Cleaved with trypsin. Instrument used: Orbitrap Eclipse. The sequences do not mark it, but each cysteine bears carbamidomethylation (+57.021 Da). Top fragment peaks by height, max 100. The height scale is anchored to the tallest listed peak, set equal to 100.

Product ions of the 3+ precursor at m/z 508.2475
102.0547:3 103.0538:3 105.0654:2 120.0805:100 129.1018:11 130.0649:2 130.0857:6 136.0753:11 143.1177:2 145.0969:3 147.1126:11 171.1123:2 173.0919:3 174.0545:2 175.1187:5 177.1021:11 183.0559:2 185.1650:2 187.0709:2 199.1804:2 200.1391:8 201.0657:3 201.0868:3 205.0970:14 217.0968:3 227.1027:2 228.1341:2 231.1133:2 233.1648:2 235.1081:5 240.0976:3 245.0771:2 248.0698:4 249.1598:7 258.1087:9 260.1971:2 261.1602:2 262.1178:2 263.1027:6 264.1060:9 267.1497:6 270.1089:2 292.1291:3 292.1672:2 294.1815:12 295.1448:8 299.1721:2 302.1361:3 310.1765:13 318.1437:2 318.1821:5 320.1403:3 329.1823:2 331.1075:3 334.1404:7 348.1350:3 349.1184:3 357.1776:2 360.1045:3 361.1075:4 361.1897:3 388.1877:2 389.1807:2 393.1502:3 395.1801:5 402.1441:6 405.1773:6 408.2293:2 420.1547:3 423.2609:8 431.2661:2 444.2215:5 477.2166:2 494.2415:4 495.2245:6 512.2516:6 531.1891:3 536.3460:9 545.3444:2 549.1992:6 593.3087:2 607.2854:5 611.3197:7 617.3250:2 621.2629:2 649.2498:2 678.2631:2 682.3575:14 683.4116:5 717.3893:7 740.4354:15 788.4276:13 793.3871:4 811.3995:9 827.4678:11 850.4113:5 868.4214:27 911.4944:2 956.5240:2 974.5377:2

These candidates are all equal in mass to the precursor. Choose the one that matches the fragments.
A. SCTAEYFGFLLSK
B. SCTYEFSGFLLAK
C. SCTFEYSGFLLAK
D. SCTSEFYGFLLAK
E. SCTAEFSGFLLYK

E, sequence SCTAEFSGFLLYK. The number of matched b and y ions is 6 for A, 3 for B, 3 for C, 3 for D and 12 for E.

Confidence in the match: 99%
Peak identities: {"102.0547": "imm E", "120.0805": "imm F", "129.1018": "y1-H2O", "130.0857": "y1-NH3", "136.0753": "imm Y", "147.1126": "y1", "248.0698": "b2", "292.1291": "internal FSG", "292.1672": "y2-H2O", "302.1361": "internal TAE", "310.1765": "y2", "318.1821": "internal GFL", "331.1075": "b3-H2O", "349.1184": "b3", "402.1441": "b4-H2O", "420.1547": "b4", "423.2609": "y3", "431.2661": "internal GFLL", "531.1891": "b5-H2O", "536.3460": "y4", "549.1992": "b5", "678.2631": "b6-H2O", "683.4116": "y5", "740.4354": "y6", "827.4678": "y7", "956.5240": "y8-H2O", "974.5377": "y8"}